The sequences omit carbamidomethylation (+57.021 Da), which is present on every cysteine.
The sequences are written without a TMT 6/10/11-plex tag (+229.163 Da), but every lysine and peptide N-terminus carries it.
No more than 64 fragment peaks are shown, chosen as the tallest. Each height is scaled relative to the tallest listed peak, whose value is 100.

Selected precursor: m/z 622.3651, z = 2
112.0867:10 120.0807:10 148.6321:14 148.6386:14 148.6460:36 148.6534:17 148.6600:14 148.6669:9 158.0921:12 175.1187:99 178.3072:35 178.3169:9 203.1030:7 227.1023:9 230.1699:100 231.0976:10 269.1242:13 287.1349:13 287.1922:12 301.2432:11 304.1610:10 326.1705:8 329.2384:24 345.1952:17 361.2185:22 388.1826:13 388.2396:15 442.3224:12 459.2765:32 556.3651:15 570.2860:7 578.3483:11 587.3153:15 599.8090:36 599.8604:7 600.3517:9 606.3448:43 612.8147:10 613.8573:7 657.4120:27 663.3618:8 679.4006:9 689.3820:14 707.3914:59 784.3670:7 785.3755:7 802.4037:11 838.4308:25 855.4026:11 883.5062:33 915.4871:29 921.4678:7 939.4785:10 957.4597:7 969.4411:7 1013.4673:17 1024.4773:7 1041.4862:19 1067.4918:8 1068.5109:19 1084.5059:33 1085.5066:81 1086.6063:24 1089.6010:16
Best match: VLNTPEVSR
Confidence: 99%
Not ruled out: none in contention
Modifications: only the fixed ones
Formula: C51[13C]4H95N14[15N]O17
Mass error: +1.7 ppm
Bonds covered: 6 of 8
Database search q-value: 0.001
Peak assignments:
m/z 112.0867: imm(R-17)
m/z 158.0921: y1-17
m/z 175.1187: y1
m/z 230.1699: cleaved tag
m/z 301.2432: a1
m/z 326.1705: PEV internal
m/z 329.2384: b1
m/z 361.2185: y3
m/z 442.3224: b2
m/z 556.3651: b3
m/z 570.2860: y5-17
m/z 587.3153: y5
m/z 657.4120: b4
m/z 785.3755: y7-17
m/z 802.4037: y7
m/z 883.5062: b6
m/z 915.4871: y8
Another precursor seems to contribute: GTAFTMTER/2 at m/z 621.82, with y2 304.1610, b2 388.2396, b3 459.2765, b4 606.3448, b5 707.3914, y6 784.3670, b6 838.4308, y7 855.4026, b7 939.4785

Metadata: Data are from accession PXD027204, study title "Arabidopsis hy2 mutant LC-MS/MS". The sample is from Arabidopsis thaliana. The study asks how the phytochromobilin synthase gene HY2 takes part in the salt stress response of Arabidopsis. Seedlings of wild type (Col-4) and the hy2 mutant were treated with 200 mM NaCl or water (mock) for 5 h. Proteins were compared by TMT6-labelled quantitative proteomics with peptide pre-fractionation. Sample details: strain: Col-4; material: seedlings; genotype: wild type; medium: half-strength Murashige and Skoog, 1% sucrose, agar; fraction: 5. Digestion was done with trypsin. Mass spectrometer: Orbitrap Fusion Lumos. Fragmentation method: HCD.